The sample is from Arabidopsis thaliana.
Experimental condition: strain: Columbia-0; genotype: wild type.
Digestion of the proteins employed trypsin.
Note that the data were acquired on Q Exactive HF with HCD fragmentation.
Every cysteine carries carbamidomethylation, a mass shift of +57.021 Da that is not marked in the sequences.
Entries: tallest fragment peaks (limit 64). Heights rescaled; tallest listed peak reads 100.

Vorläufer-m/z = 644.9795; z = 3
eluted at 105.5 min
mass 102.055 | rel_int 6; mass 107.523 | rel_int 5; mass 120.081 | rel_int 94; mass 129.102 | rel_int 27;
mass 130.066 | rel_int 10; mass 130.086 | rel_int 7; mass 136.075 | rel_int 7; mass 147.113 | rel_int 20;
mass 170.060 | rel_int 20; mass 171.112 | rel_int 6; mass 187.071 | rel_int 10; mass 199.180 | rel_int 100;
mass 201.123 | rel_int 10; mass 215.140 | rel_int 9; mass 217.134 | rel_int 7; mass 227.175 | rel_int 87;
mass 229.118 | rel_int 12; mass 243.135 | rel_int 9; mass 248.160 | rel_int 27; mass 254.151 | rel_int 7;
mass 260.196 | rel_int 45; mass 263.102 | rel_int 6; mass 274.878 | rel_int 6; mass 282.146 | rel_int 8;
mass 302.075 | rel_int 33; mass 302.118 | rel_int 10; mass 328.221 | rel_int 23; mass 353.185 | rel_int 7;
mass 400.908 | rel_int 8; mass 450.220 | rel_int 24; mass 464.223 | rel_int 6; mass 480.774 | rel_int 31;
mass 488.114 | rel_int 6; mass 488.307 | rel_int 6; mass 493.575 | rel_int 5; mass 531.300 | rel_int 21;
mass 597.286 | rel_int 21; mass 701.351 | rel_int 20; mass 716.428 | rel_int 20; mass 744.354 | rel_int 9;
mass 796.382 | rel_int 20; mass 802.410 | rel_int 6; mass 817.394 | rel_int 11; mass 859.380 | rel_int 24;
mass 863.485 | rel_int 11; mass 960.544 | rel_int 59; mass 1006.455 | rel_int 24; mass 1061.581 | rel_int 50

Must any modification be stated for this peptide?
None to report.

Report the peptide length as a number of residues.
Residues: 17.

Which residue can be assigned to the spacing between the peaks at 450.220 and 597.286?
gap=147.066; residue=phenylalanine (F); residue mass=147.068

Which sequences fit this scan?
  EGLAADKEIFDFFSDTK | near certain

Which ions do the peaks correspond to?
* 120.081 = immonium F
* 248.160 = y2
* 129.102 = y1-H2O
* 1006.455 = y8
* 859.380 = y7
* 450.220 = y4
* 597.286 = y5
* 796.382 = b8-H2O
* 147.113 = y1
* 817.394 = y14 2+
* 187.071 = b2
* 744.354 = y6
* 282.146 = b3-H2O
* 353.185 = b4-H2O
* 130.086 = y1-NH3
* 102.055 = a1
Probable co-eluting peptide: LITPFVELDIK (2+, m/z 644.38): b2 227.175, y2 260.196, b3 328.221, y4 488.307, y7 863.485, y8 960.544, y9 1061.581